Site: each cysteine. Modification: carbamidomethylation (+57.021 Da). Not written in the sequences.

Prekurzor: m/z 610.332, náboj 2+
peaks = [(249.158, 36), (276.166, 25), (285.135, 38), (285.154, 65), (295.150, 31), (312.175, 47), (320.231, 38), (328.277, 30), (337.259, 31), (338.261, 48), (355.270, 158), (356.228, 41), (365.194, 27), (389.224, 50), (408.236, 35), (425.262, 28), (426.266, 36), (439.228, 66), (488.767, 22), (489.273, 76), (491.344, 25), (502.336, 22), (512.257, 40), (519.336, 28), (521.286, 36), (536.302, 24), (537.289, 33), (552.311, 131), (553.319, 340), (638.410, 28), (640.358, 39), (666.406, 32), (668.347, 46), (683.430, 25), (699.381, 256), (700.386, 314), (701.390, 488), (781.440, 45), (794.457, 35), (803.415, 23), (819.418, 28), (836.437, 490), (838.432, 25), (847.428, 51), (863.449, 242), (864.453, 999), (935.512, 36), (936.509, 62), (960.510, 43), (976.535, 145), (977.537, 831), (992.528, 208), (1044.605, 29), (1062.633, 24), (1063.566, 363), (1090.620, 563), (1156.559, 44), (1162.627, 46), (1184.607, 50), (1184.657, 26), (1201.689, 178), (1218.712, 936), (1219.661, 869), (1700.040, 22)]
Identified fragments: 276.166 (y2), 439.228 (y3), 552.311 (y4), 699.381 (y5), 836.437 (y6), 935.512 (y7), 992.528 (y8), 1063.566 (y9), 1162.627 (y10), 285.154 (b4), 521.286 (b6), 668.347 (b7), 781.440 (b8), 819.418 (y6-NH3), 640.358 (a7), 1219.661 (prec)
Assignment: GVAGVHFIYTR, 99%
Modified residues: none; Elemental formula: C57H86N16O14; Calculated mass: 1218.6509 Da; Share of listed intensity explained: 30%; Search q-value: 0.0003; Protein's organism: Mus musculus; Precursor neutral mass: 1218.649 Da; Cleavage: one end was not made by the enzyme; Order not fixed by the main ion series: T10-R11

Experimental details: organism=Mus musculus. The sample: treatment: proximity-dependent biotinylation of Lima1 interactors; extract: anti-biotin antibody enrichment of biotinylated peptides. Enzymatic digestion was performed using trypsin. Measured on timsTOF Pro. Where isotope peaks gave a fragment's charge, it was converted to its singly charged m/z.